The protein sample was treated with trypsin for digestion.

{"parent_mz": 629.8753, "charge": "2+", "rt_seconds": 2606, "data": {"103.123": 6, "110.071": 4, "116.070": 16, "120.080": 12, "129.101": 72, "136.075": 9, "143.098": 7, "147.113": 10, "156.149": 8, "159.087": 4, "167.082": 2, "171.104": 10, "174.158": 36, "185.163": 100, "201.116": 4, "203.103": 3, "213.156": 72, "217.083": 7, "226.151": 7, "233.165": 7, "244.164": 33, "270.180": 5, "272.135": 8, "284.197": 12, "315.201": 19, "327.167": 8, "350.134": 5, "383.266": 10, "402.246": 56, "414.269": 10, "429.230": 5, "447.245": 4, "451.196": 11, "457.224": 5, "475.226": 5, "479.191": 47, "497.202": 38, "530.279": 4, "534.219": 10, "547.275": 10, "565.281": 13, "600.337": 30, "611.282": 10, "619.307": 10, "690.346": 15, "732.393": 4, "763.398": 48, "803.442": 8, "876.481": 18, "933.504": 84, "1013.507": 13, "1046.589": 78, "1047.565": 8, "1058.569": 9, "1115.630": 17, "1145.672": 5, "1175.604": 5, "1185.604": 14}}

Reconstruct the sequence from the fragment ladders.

Neutral mass 1257.736 Da (precursor m/z 629.8753, 2+).

y fragments, read from the C-terminus, starting with one water and one proton (19.018):
y1 147.113: +128.095 = K
y2 244.164: +97.051 = P
y3 315.201: +71.037 = A
y4 414.269: +99.068 = V
y 600.337: +186.068 = possibly W, or A + D, or E + G (order not shown)
y 763.398: +163.061 = Y
y 876.481: +113.083 = L/I
y 933.504: +57.023 = G
y 1046.589: +113.085 = L/I
y 1145.672: +99.083 = V
The whole peptide (MH+) lies 113.07 above the last y ion, matching L/I

b fragments, read from the N-terminus, starting with one proton (1.007):
b2 213.156: +212.149 = possibly L/I + V (order not shown)
b4 383.266: +170.110 = possibly A + V, or G + L/I (order not shown)

Together the steps give LVLGLY[186.068 Da]VAPK, with each open stretch written as its mass. Each L may be isoleucine.

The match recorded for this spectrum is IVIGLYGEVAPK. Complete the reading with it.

186.068 Da is GE, whose residues add up to 186.064.
The peptide's calculated mass is 1257.733 Da.

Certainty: near certain
Ion assignments: y1-H2O 129.101, immonium Y 136.075, y1 147.113, a2 185.163, b2 213.156, y2 244.164, internal VIG 270.180, internal IGL 284.197, y3 315.201, internal YGE 350.134, b4 383.266, y4 414.269, y6 600.337, y7 763.398, y8 876.481, y9 933.504, y10 1046.589, y11 1145.672